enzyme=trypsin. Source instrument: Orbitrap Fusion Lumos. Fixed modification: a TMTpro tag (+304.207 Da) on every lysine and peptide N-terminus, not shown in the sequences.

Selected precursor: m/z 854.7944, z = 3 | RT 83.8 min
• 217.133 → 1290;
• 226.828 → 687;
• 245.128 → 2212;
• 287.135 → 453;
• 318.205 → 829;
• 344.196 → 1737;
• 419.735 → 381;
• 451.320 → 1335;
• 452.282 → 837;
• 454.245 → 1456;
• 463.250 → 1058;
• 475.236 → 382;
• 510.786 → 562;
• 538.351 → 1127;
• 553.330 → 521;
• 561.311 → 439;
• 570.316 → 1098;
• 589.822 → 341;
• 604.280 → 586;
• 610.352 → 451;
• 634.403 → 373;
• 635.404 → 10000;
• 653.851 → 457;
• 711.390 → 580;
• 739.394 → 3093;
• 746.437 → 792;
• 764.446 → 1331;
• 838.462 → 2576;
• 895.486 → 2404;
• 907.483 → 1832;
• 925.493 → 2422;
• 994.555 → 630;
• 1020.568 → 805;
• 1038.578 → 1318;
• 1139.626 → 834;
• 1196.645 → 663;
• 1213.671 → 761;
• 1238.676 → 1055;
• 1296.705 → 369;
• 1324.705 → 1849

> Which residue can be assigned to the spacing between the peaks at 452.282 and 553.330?
The residue mass of threonine (T) is 101.048, which matches the gap of 101.048.

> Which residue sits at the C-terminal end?
Lysine, i.e. K.

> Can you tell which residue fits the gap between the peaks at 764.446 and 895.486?
Here the gap is 131.040, a match for methionine (M) with its residue mass of 131.040.

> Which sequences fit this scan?
1. FTGEVSLTGQPFVMEPSK [0.99]

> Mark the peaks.
217.13 internal-PF-CO
245.13 internal-PF
287.14 internal-TGQ
318.21 y(3)^2
344.20 internal-PFV
451.32 y(1)
452.28 b(1)
475.24 internal-PFVM
538.35 y(2)
553.33 b(2)
604.28 internal-PFVME
610.35 b(3)
635.40 y(3)
739.39 b(4)
746.44 y(4)-H2O
764.45 y(4)
838.46 b(5)
895.49 y(5)
907.48 b(6)-H2O
925.49 b(6)
994.56 y(6)
1020.57 b(7)-H2O
1038.58 b(7)
1139.63 b(8)
1196.65 b(9)
1238.68 y(8)
1296.71 a(10)
1324.71 b(10)

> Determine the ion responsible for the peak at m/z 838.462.
Assignment for m/z 838.462: b(5), i.e. the first 5 residues (FTGEV), charge 1+.

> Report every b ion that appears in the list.
b1, b2, b3, b4, b5, b6, b7, b8, b9 and b10.

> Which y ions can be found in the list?
y1, y2, y3, y4, y5, y6 and y8.